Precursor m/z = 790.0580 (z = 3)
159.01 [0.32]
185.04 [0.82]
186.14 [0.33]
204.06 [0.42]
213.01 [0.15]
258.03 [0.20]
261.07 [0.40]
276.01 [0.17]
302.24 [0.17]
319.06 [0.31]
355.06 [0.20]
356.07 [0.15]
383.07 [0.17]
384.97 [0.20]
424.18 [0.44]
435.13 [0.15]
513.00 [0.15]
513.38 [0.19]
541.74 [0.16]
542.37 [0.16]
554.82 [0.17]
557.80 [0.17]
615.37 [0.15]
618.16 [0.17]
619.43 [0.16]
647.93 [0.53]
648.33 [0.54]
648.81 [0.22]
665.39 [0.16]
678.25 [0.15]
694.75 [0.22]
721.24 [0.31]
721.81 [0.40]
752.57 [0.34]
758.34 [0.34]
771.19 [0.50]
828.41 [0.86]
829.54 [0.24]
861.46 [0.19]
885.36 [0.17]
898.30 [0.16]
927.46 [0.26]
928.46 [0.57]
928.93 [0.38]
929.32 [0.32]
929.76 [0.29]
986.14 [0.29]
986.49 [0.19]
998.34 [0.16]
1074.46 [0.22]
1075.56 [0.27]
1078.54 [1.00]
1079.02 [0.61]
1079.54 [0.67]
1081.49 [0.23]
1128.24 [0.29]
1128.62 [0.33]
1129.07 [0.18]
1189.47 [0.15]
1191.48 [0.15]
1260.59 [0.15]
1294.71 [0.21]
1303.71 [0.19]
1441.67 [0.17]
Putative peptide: IVK(cam)DFREYADFVFQEYGGK (leaning); alternatively IVKD(cam)FREYADFVFQEYGGK (doubtful)
The doubt is over which residue is modified.
Neutral mass: 2367.152 Da
Peaks accounted for (best match): a2 at 185.04, y2 at 204.06, b2 at 213.01, y3 at 261.07, y4 at 424.18, b4 at 513.38, b8 2+ at 554.82, y15 3+ at 619.43, b10 2+ at 647.93, b11 2+ at 721.81, y18 3+ at 752.57, b12 2+ at 771.19, y7 at 828.41, y7 13C at 829.54, y8 at 927.46, y15 2+ at 928.46, y16 2+ at 986.14, y9 at 1074.46, y17 2+ at 1078.54, y18 2+ at 1128.24, y10 at 1189.47, y11 at 1260.59, b10 at 1294.71, b11 at 1441.67

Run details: Sample origin: Arabidopsis thaliana. Conditions of this sample: material: seedlings (2-week-old); extract: anti-GFP immunoprecipitate. The sample was digested using trypsin. Source instrument: Orbitrap Fusion. Fragment tolerance: 0.5 m/z.